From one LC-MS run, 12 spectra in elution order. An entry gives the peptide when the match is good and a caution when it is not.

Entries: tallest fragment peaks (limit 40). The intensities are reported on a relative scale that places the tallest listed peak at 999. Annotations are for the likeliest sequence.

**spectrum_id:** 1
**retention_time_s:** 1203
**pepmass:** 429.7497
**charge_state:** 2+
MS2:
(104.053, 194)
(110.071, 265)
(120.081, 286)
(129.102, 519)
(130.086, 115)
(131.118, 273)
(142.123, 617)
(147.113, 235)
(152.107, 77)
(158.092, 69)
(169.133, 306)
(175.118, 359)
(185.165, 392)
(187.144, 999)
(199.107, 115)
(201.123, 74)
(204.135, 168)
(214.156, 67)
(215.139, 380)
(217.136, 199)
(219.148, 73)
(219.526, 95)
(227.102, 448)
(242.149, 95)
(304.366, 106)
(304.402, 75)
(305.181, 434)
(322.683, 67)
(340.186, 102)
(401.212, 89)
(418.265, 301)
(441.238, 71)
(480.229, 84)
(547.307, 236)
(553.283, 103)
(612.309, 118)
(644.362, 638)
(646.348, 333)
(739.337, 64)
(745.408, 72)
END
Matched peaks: a2+ (187.14), y6+ (644.36), y1-H2O+ (129.10), PE internal (227.10), y3+ (305.18), b2+ (215.14), y4+ (418.27), y5+ (547.31), y1+ (147.11), y2+ (204.14), TP internal (199.11), y1-NH3+ (130.09), PEI internal (340.19), y4-NH3++ (201.12), y7+ (745.41), b4+ (441.24), y6++ (322.68)
Interpretation: ITPEITGK [about even, 50%]; ITPELTGK [about even, 50%]
Observed mass: 857.485 Da

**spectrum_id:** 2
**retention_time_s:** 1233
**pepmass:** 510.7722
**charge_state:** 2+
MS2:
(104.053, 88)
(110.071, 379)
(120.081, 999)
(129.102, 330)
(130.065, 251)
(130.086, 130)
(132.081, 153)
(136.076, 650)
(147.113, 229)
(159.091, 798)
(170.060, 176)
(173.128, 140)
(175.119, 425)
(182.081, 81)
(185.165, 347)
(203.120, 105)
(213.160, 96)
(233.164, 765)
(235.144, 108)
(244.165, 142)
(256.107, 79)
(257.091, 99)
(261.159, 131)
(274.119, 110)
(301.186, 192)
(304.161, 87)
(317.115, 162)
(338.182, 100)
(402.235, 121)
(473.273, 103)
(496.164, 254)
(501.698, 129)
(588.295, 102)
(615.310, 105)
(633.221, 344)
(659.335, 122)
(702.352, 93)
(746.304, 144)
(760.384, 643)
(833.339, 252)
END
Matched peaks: Imm-F (120.08), a2+ (233.16), y8+ (760.38), y1-H2O+ (129.10), y1+ (147.11), y3+ (301.19), y2+ (244.17), b2+ (261.16), y1-NH3+ (130.09), y7+ (659.34), y4+ (402.24), y5+ (473.27), y6+ (588.30), b7-H2O+ (702.35)
Interpretation: FITADATGPK [almost certain, 99%]
Cleavages seen: 8 of 9; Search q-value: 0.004; Observed mass: 1019.530 Da

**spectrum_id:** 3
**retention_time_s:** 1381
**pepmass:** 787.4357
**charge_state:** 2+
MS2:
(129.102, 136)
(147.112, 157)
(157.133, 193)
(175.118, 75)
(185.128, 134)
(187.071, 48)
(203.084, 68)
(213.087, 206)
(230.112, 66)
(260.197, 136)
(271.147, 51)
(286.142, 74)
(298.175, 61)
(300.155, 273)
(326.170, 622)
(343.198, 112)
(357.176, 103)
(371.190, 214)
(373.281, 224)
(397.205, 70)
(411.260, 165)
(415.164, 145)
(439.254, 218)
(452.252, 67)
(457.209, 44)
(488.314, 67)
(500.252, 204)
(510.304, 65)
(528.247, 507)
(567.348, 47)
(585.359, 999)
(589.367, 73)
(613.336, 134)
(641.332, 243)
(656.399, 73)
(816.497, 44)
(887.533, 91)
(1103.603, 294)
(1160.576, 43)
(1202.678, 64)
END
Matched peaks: y11+ (1103.60), b3+ (300.16), b4+ (371.19), a2+ (157.13), y1+ (147.11), y1-H2O+ (129.10), b2+ (185.13), a4+ (343.20), y9+ (887.53), DAV internal (286.14), y6+ (589.37), b5-H2O+ (452.25), y5+ (488.31), y12+ (1202.68), y8+ (816.50)
Interpretation: AIDAVSEAQVTAAAKK via the M+1 peak [almost certain, 99%]
Cleavages seen: 9 of 15; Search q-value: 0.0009; Observed mass: 1572.857 Da (M+1 peak)

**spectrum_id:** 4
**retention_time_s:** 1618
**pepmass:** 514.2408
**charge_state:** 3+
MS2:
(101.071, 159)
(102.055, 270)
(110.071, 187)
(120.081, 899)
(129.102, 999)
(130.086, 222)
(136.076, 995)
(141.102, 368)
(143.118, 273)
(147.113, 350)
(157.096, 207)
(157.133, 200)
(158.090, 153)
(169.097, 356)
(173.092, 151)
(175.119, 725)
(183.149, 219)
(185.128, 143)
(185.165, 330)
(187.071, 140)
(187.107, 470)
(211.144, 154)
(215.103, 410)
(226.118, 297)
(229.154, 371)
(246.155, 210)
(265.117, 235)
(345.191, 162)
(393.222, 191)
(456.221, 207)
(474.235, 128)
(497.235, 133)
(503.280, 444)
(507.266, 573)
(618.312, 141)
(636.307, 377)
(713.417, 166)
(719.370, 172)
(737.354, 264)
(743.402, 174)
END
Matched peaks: Imm-F (120.08), y1+ (175.12), y4+ (507.27), y5+ (636.31), a2+ (141.10), b2+ (169.10), b3+ (226.12), Imm-E (102.06), y6+ (737.35), y2+ (246.16), b5-H2O+ (456.22), y3+ (393.22), y1-NH3+ (158.09), b5+ (474.24)
Interpretation: PAGFTADGSTENFAR [almost certain, 99%]
Cleavages seen: 9 of 14; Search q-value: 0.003; Observed mass: 1539.701 Da

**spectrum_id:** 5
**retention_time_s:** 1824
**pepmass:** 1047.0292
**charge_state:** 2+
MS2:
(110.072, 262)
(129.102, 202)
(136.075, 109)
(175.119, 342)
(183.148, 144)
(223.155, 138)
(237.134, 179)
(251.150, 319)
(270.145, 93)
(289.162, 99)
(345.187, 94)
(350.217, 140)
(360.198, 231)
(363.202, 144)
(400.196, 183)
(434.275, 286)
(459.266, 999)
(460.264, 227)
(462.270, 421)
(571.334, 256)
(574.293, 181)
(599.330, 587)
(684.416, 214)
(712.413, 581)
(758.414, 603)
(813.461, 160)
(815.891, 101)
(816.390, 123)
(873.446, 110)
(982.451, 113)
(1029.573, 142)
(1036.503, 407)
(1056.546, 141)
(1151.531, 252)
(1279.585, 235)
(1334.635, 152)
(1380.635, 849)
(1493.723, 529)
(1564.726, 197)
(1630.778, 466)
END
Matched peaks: y4+ (459.27), y12+ (1380.64), y7+ (758.41), b5+ (599.33), b6+ (712.41), y13+ (1493.72), y14+ (1630.78), b4+ (462.27), y9+ (1036.50), y1+ (175.12), HL internal (251.15), a4+ (434.28), Imm-H (110.07), a5+ (571.33), y10+ (1151.53), y11+ (1279.59), y3+ (360.20), a6+ (684.42), YVH internal (400.20), y5+ (574.29), VH internal (237.13), b7+ (813.46), b11+ (1334.64), b3+ (363.20), b9+ (1056.55), VHL internal (350.22), HL-CO internal (223.16), y14++ isotope (816.39), y8+ (873.45), Imm-Y (136.08), y14++ (815.89), y2+ (289.16)
Interpretation: KAYVHLTQDYDALDVANR via the M+1 peak [almost certain, 99%]
Cleavages seen: 14 of 17; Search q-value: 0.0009; Observed mass: 2092.044 Da (M+1 peak)

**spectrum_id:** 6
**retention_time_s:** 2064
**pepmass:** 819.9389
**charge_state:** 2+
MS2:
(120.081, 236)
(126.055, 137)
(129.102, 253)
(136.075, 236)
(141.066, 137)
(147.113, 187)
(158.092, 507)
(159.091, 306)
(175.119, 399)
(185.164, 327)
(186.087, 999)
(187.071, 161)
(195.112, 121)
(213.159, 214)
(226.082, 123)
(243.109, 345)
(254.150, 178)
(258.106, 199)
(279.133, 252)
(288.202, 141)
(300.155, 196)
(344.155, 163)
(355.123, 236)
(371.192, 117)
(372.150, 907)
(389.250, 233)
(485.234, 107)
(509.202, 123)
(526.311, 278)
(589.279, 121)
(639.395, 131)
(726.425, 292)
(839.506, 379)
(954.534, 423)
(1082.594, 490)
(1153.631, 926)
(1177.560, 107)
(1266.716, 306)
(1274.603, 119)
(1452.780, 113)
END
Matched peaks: b2+ (186.09), y10+ (1153.63), b4+ (372.15), a2+ (158.09), y9+ (1082.59), y8+ (954.53), y1+ (175.12), y7+ (839.51), b3+ (243.11), y11+ (1266.72), y6+ (726.43), y4+ (526.31), b4-NH3+ (355.12), y3+ (389.25), AGE internal (258.11), GEI internal (300.16), a4+ (344.16), GE internal (187.07), y2+ (288.20), y5+ (639.40), b3-NH3+ (226.08), AGEI internal (371.19), y13+ (1452.78), b5+ (485.23)
Interpretation: NAGEIAQDLSLHTIR via the M+1 peak [almost certain, 99%]
Cleavages seen: 13 of 14; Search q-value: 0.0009; Observed mass: 1637.863 Da (M+1 peak)

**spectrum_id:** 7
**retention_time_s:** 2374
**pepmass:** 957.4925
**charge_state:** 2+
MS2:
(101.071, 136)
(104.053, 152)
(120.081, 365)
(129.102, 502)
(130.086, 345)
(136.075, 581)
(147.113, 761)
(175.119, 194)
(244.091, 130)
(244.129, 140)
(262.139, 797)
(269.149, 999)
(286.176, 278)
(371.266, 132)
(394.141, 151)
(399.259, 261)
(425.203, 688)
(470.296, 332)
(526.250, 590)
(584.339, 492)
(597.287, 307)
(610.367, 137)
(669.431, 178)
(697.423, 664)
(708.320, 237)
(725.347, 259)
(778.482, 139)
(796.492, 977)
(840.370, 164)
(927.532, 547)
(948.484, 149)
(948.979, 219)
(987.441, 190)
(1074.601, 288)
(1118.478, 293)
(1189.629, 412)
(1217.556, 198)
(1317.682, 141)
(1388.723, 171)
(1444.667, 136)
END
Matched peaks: b2-NH3+ (269.15), b7+ (796.49), y2+ (262.14), y1+ (147.11), y3+ (425.20), b6+ (697.42), y4+ (526.25), Imm-Y (136.08), b8+ (927.53), y1-H2O+ (129.10), b5+ (584.34), b10+ (1189.63), Imm-F (120.08), y1-NH3+ (130.09), b4+ (470.30), y5+ (597.29), y9+ (1118.48), b9+ (1074.60), b2+ (286.18), b3+ (399.26), y6+ (725.35), y6-NH3+ (708.32), parent-NH3++ (948.98), y10+ (1217.56), y8+ (987.44), a6+ (669.43), b12+ (1388.72), y7+ (840.37), Imm-M (104.05), MFD internal (394.14), parent-H2O++ (948.48), b11+ (1317.68), y2-H2O+ (244.13), b7-H2O+ (778.48), y12+ (1444.67), Imm-Q (101.07), a3+ (371.27), DQ internal (244.09)
Interpretation: E(me)K(me)LANLVMFDQATYDK [highly likely, 90%]
Cleavages seen: 14 of 15; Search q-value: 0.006; Observed mass: 1912.970 Da

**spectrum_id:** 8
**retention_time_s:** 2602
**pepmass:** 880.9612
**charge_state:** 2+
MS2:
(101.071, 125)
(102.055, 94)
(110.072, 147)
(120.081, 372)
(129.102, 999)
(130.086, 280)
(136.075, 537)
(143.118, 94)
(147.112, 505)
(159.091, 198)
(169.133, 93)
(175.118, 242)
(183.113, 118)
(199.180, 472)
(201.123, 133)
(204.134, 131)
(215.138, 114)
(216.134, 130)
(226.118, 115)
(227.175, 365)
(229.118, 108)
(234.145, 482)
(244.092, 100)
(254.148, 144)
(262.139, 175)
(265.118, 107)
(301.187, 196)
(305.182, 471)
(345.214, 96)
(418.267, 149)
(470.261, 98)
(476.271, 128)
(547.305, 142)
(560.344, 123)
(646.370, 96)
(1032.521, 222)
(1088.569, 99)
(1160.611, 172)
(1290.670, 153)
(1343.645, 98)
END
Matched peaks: none
Interpretation: not identified
Observed mass: 1759.908 Da

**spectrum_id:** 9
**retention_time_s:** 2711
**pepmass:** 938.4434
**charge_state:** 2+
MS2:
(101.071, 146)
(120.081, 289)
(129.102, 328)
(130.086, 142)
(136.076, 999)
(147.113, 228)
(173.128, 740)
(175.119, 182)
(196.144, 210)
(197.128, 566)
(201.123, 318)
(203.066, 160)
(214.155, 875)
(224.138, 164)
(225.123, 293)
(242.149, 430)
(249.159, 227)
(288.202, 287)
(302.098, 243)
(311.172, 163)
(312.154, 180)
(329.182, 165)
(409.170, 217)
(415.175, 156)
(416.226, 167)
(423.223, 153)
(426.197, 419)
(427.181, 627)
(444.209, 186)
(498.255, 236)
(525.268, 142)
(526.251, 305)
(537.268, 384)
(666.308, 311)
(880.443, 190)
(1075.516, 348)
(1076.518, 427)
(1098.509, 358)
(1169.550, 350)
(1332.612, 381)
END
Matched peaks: Imm-Y (136.08), a2+ (214.16), LS-CO internal (173.13), b4-NH3+ (427.18), b2+ (242.15), b4-H2O+ (426.20), y4+ (537.27), y11+ (1332.61), y9+ (1098.51), y10+ (1169.55), y1-H2O+ (129.10), LS internal (201.12), y5+ (666.31), b5-NH3+ (526.25), b2-NH3+ (225.12), Imm-F (120.08), y1+ (147.11), y7+ (880.44), b4+ (444.21), b3-NH3+ (312.15), b3+ (329.18), b2-H2O+ (224.14), b3-H2O+ (311.17), SD internal (203.07), y3+ (423.22), a1+ (101.07), y1-NH3+ (130.09), b5-H2O+ (525.27)
Interpretation: QLSDVYASMTIENFEK via the M+1 peak [almost certain, 99%]
Cleavages seen: 11 of 15; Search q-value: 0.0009; Observed mass: 1874.872 Da (M+1 peak)

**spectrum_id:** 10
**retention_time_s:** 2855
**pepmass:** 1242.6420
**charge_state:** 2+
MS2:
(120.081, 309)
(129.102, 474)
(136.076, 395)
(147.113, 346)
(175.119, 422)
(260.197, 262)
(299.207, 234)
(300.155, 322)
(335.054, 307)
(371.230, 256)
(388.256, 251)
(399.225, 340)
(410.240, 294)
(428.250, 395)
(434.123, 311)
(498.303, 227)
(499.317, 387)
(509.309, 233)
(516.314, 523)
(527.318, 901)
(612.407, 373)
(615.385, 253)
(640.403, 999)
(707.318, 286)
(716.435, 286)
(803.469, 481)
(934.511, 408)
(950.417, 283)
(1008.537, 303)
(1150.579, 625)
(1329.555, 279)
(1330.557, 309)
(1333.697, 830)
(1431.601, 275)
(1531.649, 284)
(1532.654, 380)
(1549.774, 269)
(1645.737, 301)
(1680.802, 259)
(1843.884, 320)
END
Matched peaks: b6+ (640.40), b5+ (527.32), y11+ (1333.70), b10+ (1150.58), y4+ (516.31), b7+ (803.47), y1-H2O+ (129.10), b8+ (934.51), Imm-Y (136.08), b4+ (428.25), a6+ (612.41), y1+ (147.11), GLEV internal (399.23), GLE internal (300.16), y15+ (1843.88), y8+ (1008.54), b4-H2O+ (410.24), y6+ (716.44), y13+ (1549.77), y2+ (260.20), y14+ (1680.80), y3-NH3+ (371.23), y5+ (615.39), y3+ (388.26), b3+ (299.21), b5-H2O+ (509.31), y4-H2O+ (498.30)
Interpretation: KGLEVLYMTDPIDEYTVQQLK via the M+1 peak [almost certain, 99%]
Cleavages seen: 14 of 20; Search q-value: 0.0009; Observed mass: 2483.269 Da (M+1 peak)

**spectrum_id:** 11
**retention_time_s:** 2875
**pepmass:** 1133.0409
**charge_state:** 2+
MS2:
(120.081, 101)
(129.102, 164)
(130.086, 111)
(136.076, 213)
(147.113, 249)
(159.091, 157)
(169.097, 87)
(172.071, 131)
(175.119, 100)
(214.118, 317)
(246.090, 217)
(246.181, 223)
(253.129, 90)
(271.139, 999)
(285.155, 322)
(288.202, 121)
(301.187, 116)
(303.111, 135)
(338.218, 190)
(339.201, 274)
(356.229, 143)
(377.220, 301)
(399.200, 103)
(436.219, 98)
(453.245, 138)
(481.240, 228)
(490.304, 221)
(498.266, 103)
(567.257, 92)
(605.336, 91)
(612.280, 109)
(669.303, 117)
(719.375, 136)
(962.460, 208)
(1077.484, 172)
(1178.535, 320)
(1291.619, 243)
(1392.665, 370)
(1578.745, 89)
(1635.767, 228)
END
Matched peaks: b3+ (271.14), y12+ (1392.67), NGI internal (285.16), y10+ (1178.54), b2+ (214.12), y3+ (377.22), y1+ (147.11), y11+ (1291.62), b5-NH3+ (481.24), y14+ (1635.77), y2+ (246.18), y4+ (490.30), NM internal (246.09), y8+ (962.46), y9+ (1077.48), y1-H2O+ (129.10), Imm-W (159.09), y6+ (719.38), NMG internal (303.11), NG internal (172.07), b7-NH3+ (669.30), y1-NH3+ (130.09), b6-NH3+ (612.28), NGIN internal (399.20), b5+ (498.27), y5+ (605.34), b3-H2O+ (253.13), y13+ (1578.75)
Interpretation: VNGINMGWTLTDNENDLMVK via the M+1 peak [almost certain, 99%]
Cleavages seen: 16 of 19; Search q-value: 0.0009; Observed mass: 2264.067 Da (M+1 peak)

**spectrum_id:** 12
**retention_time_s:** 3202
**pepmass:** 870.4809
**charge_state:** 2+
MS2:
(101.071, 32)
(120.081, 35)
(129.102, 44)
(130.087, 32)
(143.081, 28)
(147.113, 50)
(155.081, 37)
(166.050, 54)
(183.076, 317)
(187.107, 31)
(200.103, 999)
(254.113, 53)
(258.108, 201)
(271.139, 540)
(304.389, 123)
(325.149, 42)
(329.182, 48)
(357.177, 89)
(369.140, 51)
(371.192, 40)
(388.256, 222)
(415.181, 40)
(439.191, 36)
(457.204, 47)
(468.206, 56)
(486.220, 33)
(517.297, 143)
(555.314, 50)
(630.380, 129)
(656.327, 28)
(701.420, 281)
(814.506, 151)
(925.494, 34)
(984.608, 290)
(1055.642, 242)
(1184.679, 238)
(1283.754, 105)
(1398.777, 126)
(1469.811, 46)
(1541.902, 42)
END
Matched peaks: none
Interpretation: unidentified
Observed mass: 1738.947 Da

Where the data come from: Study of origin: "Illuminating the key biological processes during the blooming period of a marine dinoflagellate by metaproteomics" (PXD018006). The material is from Prorocentrum donghaiense. Sample conditions: material: cells (field phytoplankton); setting: coastal sea, dinoflagellate bloom area; extract: tryptic peptides, high-pH reversed-phase fraction. Protease: trypsin. Instrument and fragmentation method: Q Exactive HF, HCD.